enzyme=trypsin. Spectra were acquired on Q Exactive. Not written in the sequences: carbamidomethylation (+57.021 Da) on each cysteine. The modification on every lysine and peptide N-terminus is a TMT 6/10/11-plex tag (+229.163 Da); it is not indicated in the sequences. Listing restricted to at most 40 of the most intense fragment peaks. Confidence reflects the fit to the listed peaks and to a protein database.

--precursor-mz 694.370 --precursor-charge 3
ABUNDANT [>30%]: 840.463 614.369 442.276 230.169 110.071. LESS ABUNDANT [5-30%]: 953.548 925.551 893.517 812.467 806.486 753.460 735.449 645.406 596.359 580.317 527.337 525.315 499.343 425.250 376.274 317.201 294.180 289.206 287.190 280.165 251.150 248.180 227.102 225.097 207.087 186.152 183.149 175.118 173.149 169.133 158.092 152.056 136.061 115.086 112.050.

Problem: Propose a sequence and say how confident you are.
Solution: SPISPELHSAPLT[+79.9663]PVAR, fairly confident; SPISPELHS[+79.9663]APLTPVAR, doubtful

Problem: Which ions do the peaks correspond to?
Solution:
ion	m/z
y1+	175.118
y4+	442.276
b1+	317.201
b3+	527.337
b4+	614.369
b6+	840.463
b7+	953.548
y1-NH3+	158.092
y4-NH3+	425.250
y5-H3PO4+	525.315
y7-H3PO4+	735.449
y8-H3PO4+	806.486
y9-H3PO4+	893.517
b4-H2O+	596.359
b9-H2O++	580.317
a1+	289.206
a3+	499.343
a6+	812.467
a7+	925.551
HS-H2O internal	207.087
HS internal	225.097
PE internal	227.102
LH internal	251.150
immonium H	110.071
cleaved tag	230.169

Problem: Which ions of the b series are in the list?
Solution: b1, b3, b4, b6 and b7.

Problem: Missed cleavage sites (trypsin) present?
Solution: The peptide contains none.

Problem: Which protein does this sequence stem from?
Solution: KAT8 regulatory NSL complex subunit 1 (KANSL1, Q7Z3B3), residues 991 to 1007.

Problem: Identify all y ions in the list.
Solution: y1 and y4.